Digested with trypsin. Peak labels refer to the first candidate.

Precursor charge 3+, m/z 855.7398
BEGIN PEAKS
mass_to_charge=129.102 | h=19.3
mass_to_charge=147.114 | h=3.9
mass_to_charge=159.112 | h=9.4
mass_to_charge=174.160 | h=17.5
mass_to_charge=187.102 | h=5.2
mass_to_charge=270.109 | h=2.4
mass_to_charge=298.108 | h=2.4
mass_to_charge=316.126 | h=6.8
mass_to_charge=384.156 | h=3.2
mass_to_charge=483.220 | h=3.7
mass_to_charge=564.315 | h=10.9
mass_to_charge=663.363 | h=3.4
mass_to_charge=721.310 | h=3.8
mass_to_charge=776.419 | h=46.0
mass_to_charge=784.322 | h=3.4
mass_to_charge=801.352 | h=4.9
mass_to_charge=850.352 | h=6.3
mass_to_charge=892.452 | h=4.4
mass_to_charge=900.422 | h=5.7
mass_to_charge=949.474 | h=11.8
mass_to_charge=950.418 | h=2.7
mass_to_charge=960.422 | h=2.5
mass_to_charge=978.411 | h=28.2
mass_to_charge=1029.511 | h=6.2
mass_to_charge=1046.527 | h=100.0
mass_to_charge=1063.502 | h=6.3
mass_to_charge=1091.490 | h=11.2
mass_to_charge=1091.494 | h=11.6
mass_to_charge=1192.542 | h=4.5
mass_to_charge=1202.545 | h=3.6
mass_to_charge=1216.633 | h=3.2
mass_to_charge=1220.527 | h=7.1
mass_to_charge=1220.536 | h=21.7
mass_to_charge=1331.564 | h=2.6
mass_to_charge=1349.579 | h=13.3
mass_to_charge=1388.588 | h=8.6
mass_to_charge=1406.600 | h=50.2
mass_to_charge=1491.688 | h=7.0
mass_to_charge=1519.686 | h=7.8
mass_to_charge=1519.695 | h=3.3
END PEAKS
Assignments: 147.11 -> y1 +K, 564.32 -> y5, 892.45 -> y8 +DNV, 949.47 -> y9 +G, 1046.53 -> y10 +P, 1216.63 -> y12 +GL, 721.31 -> b6, 850.35 -> b7 +E, 978.41 -> b8 +Q, 1091.49 -> b9 +L, 1220.54 -> b10 +E, 1349.58 -> b11 +E, 1406.60 -> b12 +G, 1519.69 -> b13 +L, 129.10 -> y1-H2O, 1331.56 -> b11-H2O, 1388.59 -> b12-H2O, 159.11 -> a2, 950.42 -> a8, 1063.50 -> a9, 1192.54 -> a10, 1491.69 -> a13, 270.11 -> int(PGD), 483.22 -> int(PGDNV)
Candidate sequences: {"SVEMHHEQLEEGLPGDNVGFNVK": 0.99}
Modified residues: none | Formula: C110H169N31O38S | Precursor mass error: +0.4 ppm | Matched intensity: 72% | Backbone bonds with an ion: 12 of 22 | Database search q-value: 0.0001